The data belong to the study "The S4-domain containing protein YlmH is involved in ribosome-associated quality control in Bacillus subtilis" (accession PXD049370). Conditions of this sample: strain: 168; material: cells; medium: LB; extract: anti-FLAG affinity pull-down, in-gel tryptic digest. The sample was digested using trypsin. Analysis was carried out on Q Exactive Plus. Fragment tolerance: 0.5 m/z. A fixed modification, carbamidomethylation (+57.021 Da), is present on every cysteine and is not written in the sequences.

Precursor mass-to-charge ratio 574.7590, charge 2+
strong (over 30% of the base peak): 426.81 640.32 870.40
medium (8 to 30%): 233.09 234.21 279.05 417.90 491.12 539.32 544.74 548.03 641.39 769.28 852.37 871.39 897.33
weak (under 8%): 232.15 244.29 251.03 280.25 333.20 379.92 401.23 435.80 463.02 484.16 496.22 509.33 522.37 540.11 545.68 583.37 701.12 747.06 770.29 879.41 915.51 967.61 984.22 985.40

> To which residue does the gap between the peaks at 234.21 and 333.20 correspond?
The peaks are 98.99 apart, matching valine (V) with residue mass 99.07.

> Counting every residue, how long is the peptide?
It has 10 residues.

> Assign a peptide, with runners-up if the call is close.
YDTEGSYVSK
Match confidence: 99%
Other contenders: -

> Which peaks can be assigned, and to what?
{"234.21": "y2", "251.03": "a2", "279.05": "b2", "333.20": "y3", "426.81": "y8-H2O++", "435.80": "y8++", "491.12": "b4-H2O", "496.22": "y4", "548.03": "b5-H2O", "583.37": "y5", "640.32": "y6", "641.39": "y6 isotope", "769.28": "y7", "770.29": "y7 isotope", "852.37": "y8-H2O", "870.40": "y8", "871.39": "y8 isotope", "897.33": "b8-H2O", "985.40": "y9"}

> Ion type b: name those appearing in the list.
b2.

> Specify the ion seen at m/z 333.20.
The m/z 333.20 peak is y3, meaning the last 3 residues (VSK), charge 1+.

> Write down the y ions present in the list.
y2, y3, y4, y5, y6, y7, y8 and y9.